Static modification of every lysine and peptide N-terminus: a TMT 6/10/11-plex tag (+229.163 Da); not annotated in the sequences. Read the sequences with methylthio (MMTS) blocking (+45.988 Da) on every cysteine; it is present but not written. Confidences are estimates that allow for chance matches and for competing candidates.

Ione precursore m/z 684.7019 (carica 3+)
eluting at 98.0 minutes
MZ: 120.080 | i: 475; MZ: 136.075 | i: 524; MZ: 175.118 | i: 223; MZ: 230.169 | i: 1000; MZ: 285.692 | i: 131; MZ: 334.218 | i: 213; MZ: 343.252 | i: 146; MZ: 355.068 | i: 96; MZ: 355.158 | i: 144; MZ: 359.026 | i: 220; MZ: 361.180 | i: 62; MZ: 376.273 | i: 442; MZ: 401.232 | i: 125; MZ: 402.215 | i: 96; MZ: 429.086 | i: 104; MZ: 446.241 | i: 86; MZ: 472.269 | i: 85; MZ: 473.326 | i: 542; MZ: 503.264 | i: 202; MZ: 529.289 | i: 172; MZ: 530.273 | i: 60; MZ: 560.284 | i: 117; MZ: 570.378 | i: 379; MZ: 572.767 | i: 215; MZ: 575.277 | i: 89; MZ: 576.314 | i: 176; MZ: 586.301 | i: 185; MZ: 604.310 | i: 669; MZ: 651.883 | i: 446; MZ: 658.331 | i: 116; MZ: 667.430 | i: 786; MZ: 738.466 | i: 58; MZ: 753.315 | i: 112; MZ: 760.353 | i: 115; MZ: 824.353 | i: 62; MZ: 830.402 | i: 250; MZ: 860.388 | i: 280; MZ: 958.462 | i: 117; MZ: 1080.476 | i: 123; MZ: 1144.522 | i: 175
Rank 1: SEGTPEQEGVAAPPPK, very strong
Backbone bonds with an ion: 11 of 15
Measured neutral mass: 2051.084 Da
Residues the ladder does not order: S1-E2, P5-E6, E8-G9, V10-A11
Explained peaks:
y1: 376.273
y2: 473.326
y3: 570.378
y3^2: 285.692
y4: 667.430
y4^2: 334.218
y5: 738.466
b2: 446.241
b3: 503.264
b4: 604.310
b6: 830.402
b7: 958.462
b9: 1144.522
b4-18: 586.301
a4: 576.314
int. PEQ: 355.158
intact tag: 230.169

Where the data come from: Species in the dataset: Mus musculus and Rattus norvegicus. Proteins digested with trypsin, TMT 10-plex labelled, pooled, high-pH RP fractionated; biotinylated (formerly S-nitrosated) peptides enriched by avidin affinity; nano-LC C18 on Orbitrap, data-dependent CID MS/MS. The enzyme used for digestion was trypsin. Run on Q Exactive HF.